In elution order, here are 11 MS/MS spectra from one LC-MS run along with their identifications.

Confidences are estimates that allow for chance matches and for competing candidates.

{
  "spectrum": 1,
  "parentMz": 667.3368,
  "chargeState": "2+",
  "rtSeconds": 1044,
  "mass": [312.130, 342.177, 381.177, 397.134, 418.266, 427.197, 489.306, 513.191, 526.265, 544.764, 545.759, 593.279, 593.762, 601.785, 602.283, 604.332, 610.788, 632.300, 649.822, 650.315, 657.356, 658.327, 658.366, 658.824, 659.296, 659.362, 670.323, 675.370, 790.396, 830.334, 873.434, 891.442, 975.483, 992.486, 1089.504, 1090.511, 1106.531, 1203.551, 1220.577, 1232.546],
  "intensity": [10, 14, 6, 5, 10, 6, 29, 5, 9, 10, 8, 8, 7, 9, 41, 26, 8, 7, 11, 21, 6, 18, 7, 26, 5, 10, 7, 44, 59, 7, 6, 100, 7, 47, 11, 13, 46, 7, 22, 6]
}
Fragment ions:
ion	m/z
y4	418.266
y5 +A	489.306
y6 +D	604.332
y7 +A	675.370
y8 +D	790.396
y9 +T	891.442
y10 +T	992.486
y11 +N	1106.531
y12 +N	1220.577
y12 2+	610.788
b3 +INN	342.177
b6 +TTD	659.296
y7-H2O	657.356
y9-H2O	873.434
y11-NH3	1089.504
y11-H2O 2+	544.764
y12-NH3	1203.551
y12-H2O 2+	601.785
y12-NH3 2+	602.283
b5-H2O	526.265
prec-H2O 2+	658.327
prec-NH3 2+	658.824
y11-NH3 13C	1090.511
Best hit: INNTTDADAGTIK
Probability: 99%

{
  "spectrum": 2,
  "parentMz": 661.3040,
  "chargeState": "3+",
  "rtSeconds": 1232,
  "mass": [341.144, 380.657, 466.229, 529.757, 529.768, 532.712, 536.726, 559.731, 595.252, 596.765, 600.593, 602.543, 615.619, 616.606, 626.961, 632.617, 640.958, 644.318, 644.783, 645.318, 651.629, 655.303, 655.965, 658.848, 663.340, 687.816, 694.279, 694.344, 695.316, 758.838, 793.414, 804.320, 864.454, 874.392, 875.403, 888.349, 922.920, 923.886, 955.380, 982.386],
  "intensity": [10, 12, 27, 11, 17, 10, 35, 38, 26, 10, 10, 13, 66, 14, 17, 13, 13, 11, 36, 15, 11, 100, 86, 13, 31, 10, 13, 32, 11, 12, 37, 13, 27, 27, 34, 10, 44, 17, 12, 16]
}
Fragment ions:
ion	m/z
y4	466.229
y6 +VE	694.344
y7 +V	793.414
y8 +A	864.454
y10 2+ +GH	529.768
y16 2+	874.392
y17 2+ +P	922.920
y17 3+	615.619
b6	694.279
b10 2+	559.731
b11 2+ +A	595.252
b12 2+ +V	644.783
b14 2+ +VE	758.838
prec-H2O 3+	655.303
int. PDQ	341.144
Best hit: HPDQSETEGHAVVEMSTK
Probability: 90%

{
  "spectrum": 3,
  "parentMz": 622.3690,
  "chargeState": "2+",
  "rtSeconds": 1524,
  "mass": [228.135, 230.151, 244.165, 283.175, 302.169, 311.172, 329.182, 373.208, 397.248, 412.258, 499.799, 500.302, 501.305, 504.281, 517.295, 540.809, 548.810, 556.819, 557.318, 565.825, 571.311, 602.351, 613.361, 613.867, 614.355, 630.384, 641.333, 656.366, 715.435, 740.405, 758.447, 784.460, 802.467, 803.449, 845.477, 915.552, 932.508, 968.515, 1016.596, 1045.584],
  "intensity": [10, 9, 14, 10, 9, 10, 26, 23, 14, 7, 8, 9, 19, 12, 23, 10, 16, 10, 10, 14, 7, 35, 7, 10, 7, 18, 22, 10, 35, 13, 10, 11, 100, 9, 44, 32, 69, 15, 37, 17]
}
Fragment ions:
ion	m/z
y3 +PEK	373.208
y4 +K	501.305
y5 +T	602.351
y6 +L	715.435
y7 +S	802.467
y8 +I	915.552
y9 +T	1016.596
y10 2+ +N	565.825
b2 +LN	228.135
b3 +T	329.182
y7-H2O	784.460
y9-H2O 2+	499.799
y10-H2O 2+	556.819
b3-H2O	311.172
prec-H2O 2+	613.361
int. TK	230.151
int. TIS	302.169
y9-H2O 2+ 13C	500.302
y10-H2O 2+ 13C	557.318
prec-H2O 2+ 13C	613.867
Best hit: LNTISLTKPEK
Probability: 99%

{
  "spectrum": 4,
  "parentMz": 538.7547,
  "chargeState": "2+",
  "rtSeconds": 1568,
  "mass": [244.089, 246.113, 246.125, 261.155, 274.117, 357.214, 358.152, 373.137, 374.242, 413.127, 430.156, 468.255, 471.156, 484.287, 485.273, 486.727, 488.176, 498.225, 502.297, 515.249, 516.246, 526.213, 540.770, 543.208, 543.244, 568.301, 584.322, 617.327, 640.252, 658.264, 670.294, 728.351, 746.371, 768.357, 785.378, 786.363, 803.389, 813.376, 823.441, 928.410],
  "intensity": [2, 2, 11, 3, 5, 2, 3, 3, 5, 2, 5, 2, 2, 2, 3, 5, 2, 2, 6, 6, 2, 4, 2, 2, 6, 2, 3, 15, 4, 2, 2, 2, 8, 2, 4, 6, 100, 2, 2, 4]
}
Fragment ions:
ion	m/z
y2 +NK	261.155
y3 +L	374.242
y4 +Q	502.297
y5 +D	617.327
y6 +E	746.371
y7 +G	803.389
b2 +SW	274.117
y3-NH3	357.214
y4-H2O	484.287
y4-NH3	485.273
y6-H2O	728.351
y7-H2O	785.378
y7-NH3	786.363
y8-NH3 2+	486.727
a2	246.125
int. EDQ	373.137
int. GEDQ	430.156
int. WGED	488.176
Best hit: SWGEDQLNK
Probability: 99%

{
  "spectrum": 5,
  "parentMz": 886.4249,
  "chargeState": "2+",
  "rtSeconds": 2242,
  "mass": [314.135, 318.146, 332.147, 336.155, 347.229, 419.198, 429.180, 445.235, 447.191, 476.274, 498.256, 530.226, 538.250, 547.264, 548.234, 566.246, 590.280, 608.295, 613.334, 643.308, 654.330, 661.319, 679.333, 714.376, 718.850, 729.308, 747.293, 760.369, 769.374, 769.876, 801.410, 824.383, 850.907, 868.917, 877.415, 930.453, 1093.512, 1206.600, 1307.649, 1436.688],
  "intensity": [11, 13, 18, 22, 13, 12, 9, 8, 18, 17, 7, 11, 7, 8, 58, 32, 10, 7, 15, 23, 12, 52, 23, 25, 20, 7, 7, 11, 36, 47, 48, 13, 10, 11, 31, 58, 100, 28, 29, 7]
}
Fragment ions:
ion	m/z
y3 +SIK	347.229
y4 +E	476.274
y5 +H	613.334
y6 +T	714.376
y7 +S	801.410
y8 +E	930.453
y9 +Y	1093.512
y9 2+	547.264
y10 +I	1206.600
y11 +T	1307.649
y11 2+	654.330
y12 +E	1436.688
y12 2+	718.850
y13 2+ +T	769.374
y14 2+ +Y	850.907
b3 +AYT	336.155
b5 +ET	566.246
b6 +I	679.333
y9-H2O 2+	538.250
y13-H2O 2+	760.369
b3-H2O	318.146
b4-H2O	447.191
b5-H2O	548.234
b6-H2O	661.319
b7-H2O	824.383
prec-H2O 2+	877.415
int. TET-H2O	314.135
int. TET	332.147
y13 2+ 13C	769.876
Best hit: AYTETIYESTHESIK
Probability: 99%

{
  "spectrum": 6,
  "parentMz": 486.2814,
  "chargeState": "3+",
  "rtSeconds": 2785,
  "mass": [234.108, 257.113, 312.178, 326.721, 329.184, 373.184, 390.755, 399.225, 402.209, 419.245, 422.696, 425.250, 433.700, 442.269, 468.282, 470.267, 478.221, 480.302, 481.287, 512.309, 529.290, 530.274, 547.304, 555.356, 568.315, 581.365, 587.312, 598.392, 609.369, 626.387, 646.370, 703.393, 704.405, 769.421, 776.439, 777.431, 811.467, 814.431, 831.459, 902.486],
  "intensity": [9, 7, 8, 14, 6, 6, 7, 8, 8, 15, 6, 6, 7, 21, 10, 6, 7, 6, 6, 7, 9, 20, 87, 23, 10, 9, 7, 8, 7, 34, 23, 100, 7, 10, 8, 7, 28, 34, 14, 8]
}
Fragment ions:
ion	m/z
y3 +MIR	419.245
y4 +Q	547.304
y5 +V	646.370
y6 +G	703.393
y7 +Q	831.459
y8 +A	902.486
b3 +AKE	329.184
b4 +L	442.269
b5 +L	555.356
b6 +A	626.387
b8 +QG	811.467
y4-H2O	529.290
y4-NH3	530.274
y7-NH3	814.431
b6-NH3	609.369
a6	598.392
Best hit: AKELLAQGVQMIR
Probability: 99%

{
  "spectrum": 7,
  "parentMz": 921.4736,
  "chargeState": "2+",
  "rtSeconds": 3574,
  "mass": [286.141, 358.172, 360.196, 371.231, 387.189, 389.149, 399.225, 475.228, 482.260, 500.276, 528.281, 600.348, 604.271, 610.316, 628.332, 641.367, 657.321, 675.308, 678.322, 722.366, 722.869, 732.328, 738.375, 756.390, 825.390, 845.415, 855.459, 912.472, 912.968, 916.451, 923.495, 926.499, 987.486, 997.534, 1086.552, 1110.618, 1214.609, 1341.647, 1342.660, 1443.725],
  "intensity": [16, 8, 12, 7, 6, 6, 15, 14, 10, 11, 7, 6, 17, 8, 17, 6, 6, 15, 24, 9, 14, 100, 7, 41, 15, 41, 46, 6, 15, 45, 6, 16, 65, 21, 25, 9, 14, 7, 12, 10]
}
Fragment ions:
ion	m/z
y3 +ANR	360.196
y4 +D	475.228
y5 +E	604.271
y6 +A	675.308
y7 +G	732.328
y8 +L	845.415
y9 +A	916.451
y10 +A	987.486
y11 +V	1086.552
y12 +Q	1214.609
y14 +TQ	1443.725
y14 2+	722.366
b3 +VDA	286.141
b4 +I	399.225
b5 +T	500.276
b6 +Q	628.332
b7 +Q	756.390
b8 +V	855.459
b9 +A	926.499
b10 +A	997.534
b11 +L	1110.618
b5-H2O	482.260
b6-H2O	610.316
b7-H2O	738.375
a4	371.231
prec-H2O 2+	912.472
prec-NH3 2+	912.968
int. TQQ	358.172
y14 2+ 13C	722.869
Best hit: VDAITQQVAALGAEDANR
Probability: 99%

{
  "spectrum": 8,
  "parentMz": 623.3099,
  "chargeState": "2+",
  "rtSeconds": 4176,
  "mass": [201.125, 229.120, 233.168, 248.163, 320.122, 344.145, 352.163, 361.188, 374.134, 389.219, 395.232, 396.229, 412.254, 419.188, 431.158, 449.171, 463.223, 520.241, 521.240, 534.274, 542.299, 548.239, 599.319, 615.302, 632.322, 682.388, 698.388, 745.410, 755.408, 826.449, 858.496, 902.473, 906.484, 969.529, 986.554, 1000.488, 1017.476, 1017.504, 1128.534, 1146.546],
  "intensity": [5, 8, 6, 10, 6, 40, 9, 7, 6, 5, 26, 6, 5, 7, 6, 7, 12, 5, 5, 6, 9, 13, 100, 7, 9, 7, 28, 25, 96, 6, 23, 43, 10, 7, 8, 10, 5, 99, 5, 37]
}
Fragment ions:
ion	m/z
y2 +TK	248.163
y3 +F	395.232
y4 +F	542.299
y5 +G	599.319
y6 +V	698.388
y7 +G	755.408
y8 +F	902.473
y9 +D	1017.504
y10 +E	1146.546
b2 +VE	229.120
b3 +D	344.145
b5 +FG	548.239
y9-NH3	1000.488
y10-H2O	1128.534
a2	201.125
a5	520.241
int. DFG	320.122
int. GFF	352.163
int. FGVG	361.188
Best hit: VEDFGVGFFTK
Probability: 99%

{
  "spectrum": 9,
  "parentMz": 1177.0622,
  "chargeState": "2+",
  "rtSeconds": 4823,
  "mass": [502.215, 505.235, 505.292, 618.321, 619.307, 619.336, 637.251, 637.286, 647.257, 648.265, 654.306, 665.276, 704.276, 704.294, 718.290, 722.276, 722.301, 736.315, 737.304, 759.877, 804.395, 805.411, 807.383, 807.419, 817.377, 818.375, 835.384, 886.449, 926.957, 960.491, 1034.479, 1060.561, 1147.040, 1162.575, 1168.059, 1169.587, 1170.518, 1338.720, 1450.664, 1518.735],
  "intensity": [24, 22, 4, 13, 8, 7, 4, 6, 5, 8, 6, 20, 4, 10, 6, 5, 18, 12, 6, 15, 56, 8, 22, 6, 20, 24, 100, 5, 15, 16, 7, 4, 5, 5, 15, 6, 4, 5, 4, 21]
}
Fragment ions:
ion	m/z
y5	505.235
y6 +I	618.321
y7 +W	804.395
y9 +GV	960.491
y14	1518.735
y14 2+	759.877
b5	502.215
b6 +Y	665.276
b7 +G	722.301
b8 +L	835.384
b14	1450.664
y8-NH3	886.449
y15-H2O 2+	807.419
b6-H2O	647.257
b7-H2O	704.294
b8-H2O	817.377
a6	637.286
prec-H2O 2+	1168.059
Best hit: VASEDYGLPTC[Carbamidomethyl]TVGVWIDAGSR
Probability: 90%

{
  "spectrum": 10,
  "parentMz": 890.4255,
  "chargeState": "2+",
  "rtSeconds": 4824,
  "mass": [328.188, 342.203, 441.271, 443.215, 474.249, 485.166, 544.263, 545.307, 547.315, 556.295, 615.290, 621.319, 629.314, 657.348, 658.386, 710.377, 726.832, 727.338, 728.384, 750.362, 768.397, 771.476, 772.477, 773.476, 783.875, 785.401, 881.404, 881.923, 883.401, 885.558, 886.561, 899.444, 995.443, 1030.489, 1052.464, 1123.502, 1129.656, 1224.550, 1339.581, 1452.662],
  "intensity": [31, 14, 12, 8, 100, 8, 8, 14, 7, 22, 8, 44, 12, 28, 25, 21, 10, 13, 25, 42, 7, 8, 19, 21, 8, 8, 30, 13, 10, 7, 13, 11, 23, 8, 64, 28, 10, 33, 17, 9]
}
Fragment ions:
ion	m/z
y4	474.249
y5 +F	621.319
y6 +E	750.362
y7 +M	881.404
y8 +N	995.443
y9 +G	1052.464
y10 +A	1123.502
y11 +T	1224.550
y12 +D	1339.581
y13 +L	1452.662
y13 2+	726.832
b3 +VDI	328.188
b4 +L	441.271
b5 +D	556.295
b6 +T	657.348
b7 +A	728.384
b8 +G	785.401
b9 +N	899.444
b10 +M	1030.489
b7-H2O	710.377
int. DIL	342.203
y13 2+ 13C	727.338
Best hit: VDILDTAGNMEFPAMR
Probability: 99%

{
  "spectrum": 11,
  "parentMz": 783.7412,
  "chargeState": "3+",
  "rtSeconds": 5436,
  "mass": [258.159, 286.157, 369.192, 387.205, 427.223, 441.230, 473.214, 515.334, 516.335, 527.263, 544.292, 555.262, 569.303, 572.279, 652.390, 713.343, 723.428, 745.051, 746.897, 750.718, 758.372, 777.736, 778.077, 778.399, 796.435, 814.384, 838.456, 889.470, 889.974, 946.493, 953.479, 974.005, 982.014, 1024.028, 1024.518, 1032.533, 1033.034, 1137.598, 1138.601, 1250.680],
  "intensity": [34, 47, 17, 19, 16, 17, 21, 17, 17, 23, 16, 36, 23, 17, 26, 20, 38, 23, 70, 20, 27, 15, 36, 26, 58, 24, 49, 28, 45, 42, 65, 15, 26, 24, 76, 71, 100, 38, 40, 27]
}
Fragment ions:
ion	m/z
y4	515.334
y5 +H	652.390
y6 +A	723.428
y7 +D	838.456
y8 +D	953.479
y9 +A	1024.518
y10 +L	1137.598
y10 2+	569.303
y11 +L	1250.680
y13 2+ +NQ	746.897
y14 2+ +V	796.435
y15 2+ +W	889.470
y16 2+ +N	946.493
y17 2+ +A	982.014
y18 2+ +T	1032.533
y19 3+ +W	750.718
b2 +VW	286.157
b3 +T	387.205
b5 +AN	572.279
b6 +W	758.372
y18-NH3 2+	1024.028
b3-H2O	369.192
b5-NH3	555.262
a2	258.159
a5	544.292
prec-H2O 3+	777.736
prec-NH3 3+	778.077
int. WTAN	473.214
y15 2+ 13C	889.974
y18 2+ 13C	1033.034
y10 13C	1138.601
Best hit: VWTANWVNQLLADDAHLNLR
Probability: 99%

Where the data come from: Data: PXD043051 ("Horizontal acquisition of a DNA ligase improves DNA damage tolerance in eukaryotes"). The sample was obtained from Adineta vaga. The sample: material: whole animal soluble protein extract. The peptides result from digestion with trypsin. The spectra were recorded on timsTOF Pro.